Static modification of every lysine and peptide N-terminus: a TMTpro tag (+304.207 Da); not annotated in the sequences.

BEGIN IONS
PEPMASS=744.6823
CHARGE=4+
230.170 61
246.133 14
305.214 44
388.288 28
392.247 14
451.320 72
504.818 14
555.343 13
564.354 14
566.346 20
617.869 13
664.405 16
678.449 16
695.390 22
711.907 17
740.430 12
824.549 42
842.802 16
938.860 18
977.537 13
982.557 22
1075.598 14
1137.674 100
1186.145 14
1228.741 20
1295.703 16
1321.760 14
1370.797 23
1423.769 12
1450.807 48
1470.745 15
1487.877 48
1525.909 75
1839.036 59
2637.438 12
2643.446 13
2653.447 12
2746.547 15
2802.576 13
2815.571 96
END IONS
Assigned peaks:
451.320  y1
566.346  y2
695.390  y3
564.354  y4++
1228.741  y5
664.405  y6++
1525.909  y8
1839.036  y11
392.247  b1
824.549  b2
504.818  b4++
1137.674  b5
617.869  b6++
1321.760  b7
1450.807  b8
555.343  y4-H2O++
740.430  precursor-NH3++++
305.214  intact tag
Proposed peptides:
* SKPSEPSEPTVTKEDK 99%
PTMs: only the fixed ones | Elemental formula: C106[13C]28H223N23[15N]8O42 | Precursor error: +1.1 ppm | Backbone bonds with an ion: 13 of 15 | Protein: Titin (Ttn, A2ASS6) | Organism: Mus musculus

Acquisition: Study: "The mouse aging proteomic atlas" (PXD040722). Sample from Mus musculus. Experimental condition: strain: C57BL/6J; genotype: wild type; mixed in run: ages 6, 15, 24 and 30 months. Protease used: trypsin. These spectra were measured on Orbitrap Fusion Lumos.